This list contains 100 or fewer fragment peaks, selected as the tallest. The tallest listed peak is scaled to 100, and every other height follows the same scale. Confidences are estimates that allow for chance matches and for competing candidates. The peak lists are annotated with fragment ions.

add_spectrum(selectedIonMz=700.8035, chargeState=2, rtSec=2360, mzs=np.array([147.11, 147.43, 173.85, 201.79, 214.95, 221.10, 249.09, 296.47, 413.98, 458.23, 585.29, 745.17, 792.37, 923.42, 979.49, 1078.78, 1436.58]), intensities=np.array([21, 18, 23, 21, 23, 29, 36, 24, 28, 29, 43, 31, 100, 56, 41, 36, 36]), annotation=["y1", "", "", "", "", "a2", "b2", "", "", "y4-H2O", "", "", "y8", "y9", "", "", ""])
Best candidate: M[Oxidation]TTQMTASGAEEK (0.90)
Molecular formula: C54H93N15O24S2; Theoretical neutral mass: 1399.5959 Da; Error: -2.5 ppm; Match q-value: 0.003; Protein: Hypothetical zinc metalloprotease (Bd3787, Q6MGY2)

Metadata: The peptides result from digestion with trypsin. For these spectra the fragmentation method was HCD.